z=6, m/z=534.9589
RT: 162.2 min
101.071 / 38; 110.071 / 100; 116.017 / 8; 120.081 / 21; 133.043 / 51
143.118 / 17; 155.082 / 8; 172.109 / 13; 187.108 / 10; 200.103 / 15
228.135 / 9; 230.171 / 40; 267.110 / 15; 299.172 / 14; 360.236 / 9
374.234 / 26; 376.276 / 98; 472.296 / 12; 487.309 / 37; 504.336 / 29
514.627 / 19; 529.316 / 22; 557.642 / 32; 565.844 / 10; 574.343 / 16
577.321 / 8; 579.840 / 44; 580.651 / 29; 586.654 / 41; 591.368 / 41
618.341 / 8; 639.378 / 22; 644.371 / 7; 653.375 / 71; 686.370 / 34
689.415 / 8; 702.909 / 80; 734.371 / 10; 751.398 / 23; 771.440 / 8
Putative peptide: [+229.1629]-C[+57.0215]K[+229.1629]PVNTFVHESLADVQAVC[+57.0215]SQK[+229.1629]
Match confidence: very high
Other candidates: nothing close
Modifications: a TMT 6/10/11-plex tag on the N-terminus, carbamidomethylation on C1, a TMT 6/10/11-plex tag on K2, carbamidomethylation on C19 and a TMT 6/10/11-plex tag on K22
Chemical formula: C131[13C]12H233N34[15N]3O41S2
Theoretical neutral mass: 3203.7040 Da
Error: +1.8 ppm
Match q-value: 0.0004
Protein's organism: Bos taurus
Fragment annotation:
* 110.07 = H immonium
* 376.28 = y1
* 702.91 = b8++
* 653.38 = b7++
* 133.04 = C(cam) immonium
* 579.84 = b6++
* 591.37 = y3
* 586.65 = b11+++
* 230.17 = intact tag
* 101.07 = Q immonium
* 487.31 = y2-NH3
* 686.37 = b14+++
* 557.64 = b10+++
* 504.34 = y2
* 374.23 = b2++
* 751.40 = y4
* 529.32 = b5++
* 120.08 = F immonium
* 514.63 = b9+++
* 574.34 = y3-NH3
* 267.11 = int HE
* 200.10 = int QA
* 299.17 = int VQA
* 172.11 = int QA-CO
* 472.30 = b4++
* 734.37 = y4-NH3
* 228.14 = int VQ
* 771.44 = b9++
* 644.37 = b7-H2O++

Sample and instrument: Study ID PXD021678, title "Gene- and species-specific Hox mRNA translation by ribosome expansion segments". The sample was obtained from Mus musculus. Recorded for this sample: strain: C3H/10T1/2; material: cell lysate; extract: 4xS1m aptamer RNA pulldown, RNase A eluate. The proteins underwent trypsin digestion. MS/MS on LTQ Orbitrap Elite, fragmentation by HCD.